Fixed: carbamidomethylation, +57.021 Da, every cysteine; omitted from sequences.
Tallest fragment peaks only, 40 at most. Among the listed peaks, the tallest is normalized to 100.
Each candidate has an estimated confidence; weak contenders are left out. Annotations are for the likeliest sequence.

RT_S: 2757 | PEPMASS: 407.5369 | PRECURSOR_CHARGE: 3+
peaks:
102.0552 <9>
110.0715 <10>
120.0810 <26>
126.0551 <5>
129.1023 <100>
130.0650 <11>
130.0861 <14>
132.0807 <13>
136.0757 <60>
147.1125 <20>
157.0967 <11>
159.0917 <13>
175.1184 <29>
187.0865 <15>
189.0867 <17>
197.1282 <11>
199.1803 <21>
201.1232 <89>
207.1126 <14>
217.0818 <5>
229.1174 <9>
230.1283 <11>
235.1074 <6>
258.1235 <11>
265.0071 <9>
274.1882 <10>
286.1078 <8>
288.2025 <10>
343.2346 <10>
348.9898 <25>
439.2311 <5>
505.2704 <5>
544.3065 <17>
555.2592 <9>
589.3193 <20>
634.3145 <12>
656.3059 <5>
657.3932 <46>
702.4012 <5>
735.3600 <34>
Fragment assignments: imm(E) 102.0552, imm(W) 159.0917, y1 175.1184, a2 201.1232, b2 229.1174, y4 505.2704, y5 634.3145, y6 735.3600
Hits:
1. DIAWTEDSKR 99%
Mods: none
Elemental formula: C52H81N15O19
Calculated mass: 1219.5833 Da
Precursor error: +4.5 ppm
From protein: WD repeat-containing protein 1 (WDR1, O75083)
Protein's organism: Homo sapiens

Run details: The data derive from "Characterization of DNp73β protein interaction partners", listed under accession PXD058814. The sample originates from Homo sapiens. Peptides were generated by digestion with trypsin. Instrument: Q Exactive HF (fragmentation by HCD).